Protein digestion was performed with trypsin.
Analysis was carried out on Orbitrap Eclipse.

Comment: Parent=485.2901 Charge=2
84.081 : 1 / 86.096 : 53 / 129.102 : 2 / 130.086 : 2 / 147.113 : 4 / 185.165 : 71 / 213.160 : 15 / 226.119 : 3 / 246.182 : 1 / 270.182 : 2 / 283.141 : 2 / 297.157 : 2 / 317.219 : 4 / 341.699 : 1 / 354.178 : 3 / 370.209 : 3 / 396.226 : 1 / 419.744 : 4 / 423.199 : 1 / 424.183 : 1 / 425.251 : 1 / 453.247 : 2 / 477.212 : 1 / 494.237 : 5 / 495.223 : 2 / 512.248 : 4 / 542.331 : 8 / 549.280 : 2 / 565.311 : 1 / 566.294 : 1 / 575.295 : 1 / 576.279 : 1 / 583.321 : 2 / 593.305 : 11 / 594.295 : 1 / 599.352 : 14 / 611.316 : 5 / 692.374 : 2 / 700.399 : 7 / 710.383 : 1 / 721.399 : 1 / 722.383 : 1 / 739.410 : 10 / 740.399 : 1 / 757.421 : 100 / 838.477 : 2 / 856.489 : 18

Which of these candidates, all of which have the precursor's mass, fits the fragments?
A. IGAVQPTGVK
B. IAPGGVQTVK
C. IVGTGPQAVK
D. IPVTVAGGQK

The peptide is IVGTGPQAVK (C). Matched b and y ions: 3 for A, 4 for B, 10 for C and 2 for D.

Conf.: 99%
Fragment assignments: [(147.11, "y1+"), (246.18, "y2+"), (317.22, "y3+"), (542.33, "y5+"), (599.35, "y6+"), (700.40, "y7+"), (757.42, "y8+"), (856.49, "y9+"), (213.16, "b2+"), (270.18, "b3+"), (129.10, "y1-H2O+"), (130.09, "y1-NH3+"), (341.70, "y7-H2O++"), (739.41, "y8-H2O+"), (740.40, "y8-NH3+"), (370.21, "y8-H2O++"), (838.48, "y9-H2O+"), (419.74, "y9-H2O++"), (185.17, "a2+"), (226.12, "PQ internal"), (283.14, "GPQ internal"), (297.16, "PQA internal"), (354.18, "GPQA internal"), (396.23, "PQAV internal"), (84.08, "imm K-NH3"), (86.10, "imm L/I")]